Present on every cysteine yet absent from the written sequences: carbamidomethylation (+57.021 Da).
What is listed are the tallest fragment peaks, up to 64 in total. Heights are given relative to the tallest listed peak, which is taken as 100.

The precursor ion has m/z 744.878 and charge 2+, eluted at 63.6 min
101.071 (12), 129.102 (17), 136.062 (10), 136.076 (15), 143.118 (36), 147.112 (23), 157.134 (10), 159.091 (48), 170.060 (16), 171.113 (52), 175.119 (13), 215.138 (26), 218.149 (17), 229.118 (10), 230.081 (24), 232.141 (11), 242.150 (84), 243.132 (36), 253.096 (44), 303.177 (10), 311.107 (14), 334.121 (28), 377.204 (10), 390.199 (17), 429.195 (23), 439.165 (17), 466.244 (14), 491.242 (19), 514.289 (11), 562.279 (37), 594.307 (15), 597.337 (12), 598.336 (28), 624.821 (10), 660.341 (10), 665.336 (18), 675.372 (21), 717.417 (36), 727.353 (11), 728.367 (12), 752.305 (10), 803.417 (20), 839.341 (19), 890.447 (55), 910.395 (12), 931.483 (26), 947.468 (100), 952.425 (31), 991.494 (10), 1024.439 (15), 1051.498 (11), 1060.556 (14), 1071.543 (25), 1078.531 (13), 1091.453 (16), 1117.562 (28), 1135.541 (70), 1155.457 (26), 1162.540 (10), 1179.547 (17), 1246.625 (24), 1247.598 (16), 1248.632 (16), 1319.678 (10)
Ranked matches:
  IEEGLGPQAQYAGR [0.99]
Elemental formula: C64H101N19O22
Matched intensity: 28%
Bonds covered: 11 of 13
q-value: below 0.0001
Interpreted peaks: 175.12 (y1); 232.14 (y2); 303.18 (y3); 466.24 (y4); 594.31 (y5); 665.34 (y6); 890.45 (y8); 947.47 (y9); 1060.56 (y10); 1117.56 (y11); 1246.63 (y12); 243.13 (b2); 429.20 (b4); 215.14 (a2); 101.07 (imm. Q); 136.08 (imm. Y)
Another precursor seems to contribute: AVALGM(ox)QQIATGDAK, 2+, precursor 745.38. Ions: 147.11 (y1); 171.11 (b2); 218.15 (y2); 242.15 (b3); 390.20 (y4); 491.24 (y5); 562.28 (y6); 931.48 (y9); 1135.54 (y11); 1248.63 (y12)

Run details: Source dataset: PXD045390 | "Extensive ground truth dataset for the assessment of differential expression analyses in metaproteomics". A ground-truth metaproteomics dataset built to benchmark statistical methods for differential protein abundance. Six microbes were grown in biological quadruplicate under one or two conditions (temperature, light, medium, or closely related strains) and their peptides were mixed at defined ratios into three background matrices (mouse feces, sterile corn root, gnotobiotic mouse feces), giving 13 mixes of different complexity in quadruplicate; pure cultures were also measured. The protein sample was treated with trypsin for digestion. Instrument and fragmentation method: Orbitrap Exploris 480, HCD.